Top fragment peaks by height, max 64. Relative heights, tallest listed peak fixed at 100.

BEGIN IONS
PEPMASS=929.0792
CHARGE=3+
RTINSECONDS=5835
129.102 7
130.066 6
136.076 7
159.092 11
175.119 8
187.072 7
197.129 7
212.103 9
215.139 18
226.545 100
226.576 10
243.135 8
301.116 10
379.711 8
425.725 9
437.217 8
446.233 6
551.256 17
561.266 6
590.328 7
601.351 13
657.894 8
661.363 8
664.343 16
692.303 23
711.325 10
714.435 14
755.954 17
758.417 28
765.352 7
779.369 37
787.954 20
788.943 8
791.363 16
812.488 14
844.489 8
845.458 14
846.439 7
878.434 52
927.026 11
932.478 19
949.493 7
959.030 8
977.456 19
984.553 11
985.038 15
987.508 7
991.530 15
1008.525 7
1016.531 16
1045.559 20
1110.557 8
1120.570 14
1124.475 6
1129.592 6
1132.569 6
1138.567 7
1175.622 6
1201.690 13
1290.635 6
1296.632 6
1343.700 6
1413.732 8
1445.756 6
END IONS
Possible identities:
#1 ELGENWSDKPNDYLM(+15.99)WVMDEAAR	highly likely
Calculated monoisotopic mass: 2784.2160 Da | Precursor error: -0.1 ppm | Intensity explained: 15% | Bonds covered: 8 of 22 | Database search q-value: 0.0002 | Observed mass: 2784.216 Da | Order taken from the database: E1-L2, G3-L14, E20-A22
Annotated peaks: y1 175.12; y4 446.23; y5 561.27; y6 692.30; y7 791.36; y8 977.46; y9 1124.48; b2 243.14; a2 215.14; Y immonium 136.08; W immonium 159.09

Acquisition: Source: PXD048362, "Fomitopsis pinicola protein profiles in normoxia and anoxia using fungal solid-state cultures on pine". The sample derives from Fomitopsis pinicola. Cleavage enzyme: trypsin. Instrument | Orbitrap Exploris 480.